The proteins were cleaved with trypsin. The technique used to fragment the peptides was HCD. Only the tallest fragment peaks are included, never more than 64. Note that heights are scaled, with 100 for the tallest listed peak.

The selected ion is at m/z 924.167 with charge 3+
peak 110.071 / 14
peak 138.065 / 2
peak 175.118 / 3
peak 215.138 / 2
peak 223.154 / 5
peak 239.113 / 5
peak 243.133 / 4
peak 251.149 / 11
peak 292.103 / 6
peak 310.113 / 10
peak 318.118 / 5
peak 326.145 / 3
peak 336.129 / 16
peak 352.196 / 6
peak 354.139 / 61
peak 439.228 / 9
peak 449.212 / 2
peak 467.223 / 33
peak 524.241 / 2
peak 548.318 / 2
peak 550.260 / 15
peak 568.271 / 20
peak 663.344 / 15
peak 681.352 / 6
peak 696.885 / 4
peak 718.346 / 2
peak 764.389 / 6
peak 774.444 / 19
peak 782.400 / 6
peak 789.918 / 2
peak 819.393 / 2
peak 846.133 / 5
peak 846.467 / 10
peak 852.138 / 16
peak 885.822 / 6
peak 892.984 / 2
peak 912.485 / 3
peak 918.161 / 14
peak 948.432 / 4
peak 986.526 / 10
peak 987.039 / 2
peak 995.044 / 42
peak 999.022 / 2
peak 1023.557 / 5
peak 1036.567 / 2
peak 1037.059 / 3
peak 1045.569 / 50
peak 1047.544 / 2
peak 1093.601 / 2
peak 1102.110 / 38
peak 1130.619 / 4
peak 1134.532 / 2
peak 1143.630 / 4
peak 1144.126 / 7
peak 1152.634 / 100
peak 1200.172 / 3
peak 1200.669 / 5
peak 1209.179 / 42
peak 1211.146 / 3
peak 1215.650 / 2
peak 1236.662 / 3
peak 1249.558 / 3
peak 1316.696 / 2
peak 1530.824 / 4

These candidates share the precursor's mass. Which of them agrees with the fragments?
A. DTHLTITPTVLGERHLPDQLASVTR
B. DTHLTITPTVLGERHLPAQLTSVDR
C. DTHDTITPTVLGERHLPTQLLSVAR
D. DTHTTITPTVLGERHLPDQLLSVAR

Select A (DTHLTITPTVLGERHLPDQLASVTR).

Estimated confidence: 99%
Peaks accounted for: 1152.634 -> y_21(2+) | 354.139 -> b_3 | 1045.569 -> y_19(2+) | 995.044 -> y_18(2+) | 1209.179 -> y_22(2+) | 1102.110 -> y_20(2+) | 467.223 -> b_4 | 568.271 -> b_5 | 774.444 -> y_7 | 336.129 -> b_3-H2O | 852.138 -> y_23(3+) | 663.344 -> b_6-H2O | 550.260 -> b_5-H2O | 110.071 -> H immonium | 918.161 -> precursor-H2O(3+) | 251.149 -> int(HL) | 846.467 -> y_15(2+) | 986.526 -> y_9 | 439.228 -> a_4 | 1144.126 -> y_21-NH3(2+) | 782.400 -> b_7 | 764.389 -> b_7-H2O | 885.822 -> y_24(3+) | 681.352 -> b_6 | 352.196 -> int(THL) | 239.113 -> int(TH) | 1200.669 -> y_22-NH3(2+) | 223.154 -> int(HL-CO) | 696.885 -> y_12(2+) | 1143.630 -> y_21-H2O(2+) | 1037.059 -> y_19-NH3(2+) | 326.145 -> a_3 | 1200.172 -> y_22-H2O(2+) | 175.118 -> y_1 | 1236.662 -> y_11 | 449.212 -> b_4-H2O | 1093.601 -> y_20-NH3(2+) | 892.984 -> b_16(2+) | 999.022 -> b_18(2+) | 789.918 -> y_14(2+) | 1036.567 -> y_19-H2O(2+) | 215.138 -> int(LT)